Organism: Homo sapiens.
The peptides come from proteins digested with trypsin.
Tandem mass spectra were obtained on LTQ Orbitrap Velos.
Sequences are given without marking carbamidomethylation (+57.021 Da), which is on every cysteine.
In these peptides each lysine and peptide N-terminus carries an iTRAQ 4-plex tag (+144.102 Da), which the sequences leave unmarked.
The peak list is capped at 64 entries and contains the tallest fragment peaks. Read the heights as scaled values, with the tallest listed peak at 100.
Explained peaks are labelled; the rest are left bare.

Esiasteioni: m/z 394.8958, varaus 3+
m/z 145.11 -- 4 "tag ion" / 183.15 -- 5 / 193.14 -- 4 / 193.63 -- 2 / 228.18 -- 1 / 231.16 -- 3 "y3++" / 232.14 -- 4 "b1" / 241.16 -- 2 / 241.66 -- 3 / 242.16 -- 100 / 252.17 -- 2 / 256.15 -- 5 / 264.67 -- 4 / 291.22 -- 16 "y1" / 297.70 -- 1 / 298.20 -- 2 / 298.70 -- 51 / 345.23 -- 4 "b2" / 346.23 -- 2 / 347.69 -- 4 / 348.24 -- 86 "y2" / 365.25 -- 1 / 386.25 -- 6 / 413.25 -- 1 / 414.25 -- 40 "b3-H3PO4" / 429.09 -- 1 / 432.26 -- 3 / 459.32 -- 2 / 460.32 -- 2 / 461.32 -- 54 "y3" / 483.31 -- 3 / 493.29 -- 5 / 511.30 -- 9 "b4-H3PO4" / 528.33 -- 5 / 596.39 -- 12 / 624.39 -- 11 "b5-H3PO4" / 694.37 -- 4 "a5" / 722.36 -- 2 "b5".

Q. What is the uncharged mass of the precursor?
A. The value is 1181.666 Da, the product of (m/z − 1.00728) and 3.

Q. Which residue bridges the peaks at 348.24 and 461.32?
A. Measured gap 113.08 versus residue mass 113.08: a match to leucine or isoleucine (L/I).

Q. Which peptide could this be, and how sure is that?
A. SLS(+79.97)PIIGK
Confidence in the match: near certain, 99%
Other possibilities: none in contention

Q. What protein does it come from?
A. Band 4.1-like protein 1 (EPB41L1, Q9H4G0), residues 782 to 789.

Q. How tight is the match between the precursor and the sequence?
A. Calculated m/z 394.8961 implies an error of -0.8 ppm.